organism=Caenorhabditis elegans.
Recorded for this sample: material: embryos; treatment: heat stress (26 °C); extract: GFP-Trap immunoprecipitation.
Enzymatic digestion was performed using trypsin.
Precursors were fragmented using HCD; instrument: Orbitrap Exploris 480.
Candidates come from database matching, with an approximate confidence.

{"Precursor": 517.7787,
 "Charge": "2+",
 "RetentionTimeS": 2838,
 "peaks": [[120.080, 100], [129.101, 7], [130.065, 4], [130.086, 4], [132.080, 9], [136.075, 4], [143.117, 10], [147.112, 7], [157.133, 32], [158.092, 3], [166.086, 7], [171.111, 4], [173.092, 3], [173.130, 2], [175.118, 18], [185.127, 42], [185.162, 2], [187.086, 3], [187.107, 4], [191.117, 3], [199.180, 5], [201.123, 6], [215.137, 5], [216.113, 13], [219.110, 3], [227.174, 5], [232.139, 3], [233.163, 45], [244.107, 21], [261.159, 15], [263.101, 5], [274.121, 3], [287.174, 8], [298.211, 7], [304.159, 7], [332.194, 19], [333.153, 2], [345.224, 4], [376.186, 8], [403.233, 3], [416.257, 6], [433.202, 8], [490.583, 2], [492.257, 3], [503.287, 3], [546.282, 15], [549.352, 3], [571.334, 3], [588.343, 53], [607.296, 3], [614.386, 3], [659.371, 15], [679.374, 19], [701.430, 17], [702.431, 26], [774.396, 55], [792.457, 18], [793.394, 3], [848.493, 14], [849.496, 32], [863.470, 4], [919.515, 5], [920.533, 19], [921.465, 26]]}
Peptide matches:
1. IFDILEER (confident, 99%)
Modifications: none; Molecular formula: C47H75N11O15; Calculated mass: 1033.5444 Da; Matched intensity: 39%; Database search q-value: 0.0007; From protein: CRIB domain-containing protein (wsp-1, Q17795); Organism: Caenorhabditis elegans
Assignments:
  120.08 imm(F)
  158.09 y1-NH3+
  175.12 y1+
  233.16 a2+
  261.16 b2+
  304.16 y2+
  376.19 b3+
  433.20 y3+
  546.28 y4+
  659.37 y5+
  774.40 y6+
  921.47 y7+